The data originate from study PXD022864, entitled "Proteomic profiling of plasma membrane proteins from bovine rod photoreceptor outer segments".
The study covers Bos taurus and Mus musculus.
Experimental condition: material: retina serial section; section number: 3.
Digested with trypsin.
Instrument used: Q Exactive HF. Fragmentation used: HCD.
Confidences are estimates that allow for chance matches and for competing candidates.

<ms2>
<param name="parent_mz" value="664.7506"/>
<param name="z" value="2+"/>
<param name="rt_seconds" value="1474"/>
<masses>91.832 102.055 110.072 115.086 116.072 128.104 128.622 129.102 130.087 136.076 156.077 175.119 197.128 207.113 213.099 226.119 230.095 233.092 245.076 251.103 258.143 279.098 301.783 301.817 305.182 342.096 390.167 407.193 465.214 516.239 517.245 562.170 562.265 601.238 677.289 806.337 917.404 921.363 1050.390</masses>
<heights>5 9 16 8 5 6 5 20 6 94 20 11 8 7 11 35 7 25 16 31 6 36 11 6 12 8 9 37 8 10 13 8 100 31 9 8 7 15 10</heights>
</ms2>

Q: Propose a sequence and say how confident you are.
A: YDEDEDPC[Carbamidomethyl]SAK (secure)

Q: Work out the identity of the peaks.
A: 562.265: y5 | 136.076: imm Y | 279.098: b2 | 251.103: a2 | 129.102: y1-H2O | 245.076: internal DE | 921.363: y8 | 305.182: y3 | 102.055: imm E | 677.289: y6 | 806.337: y7 | 465.214: y4 | 130.087: y1-NH3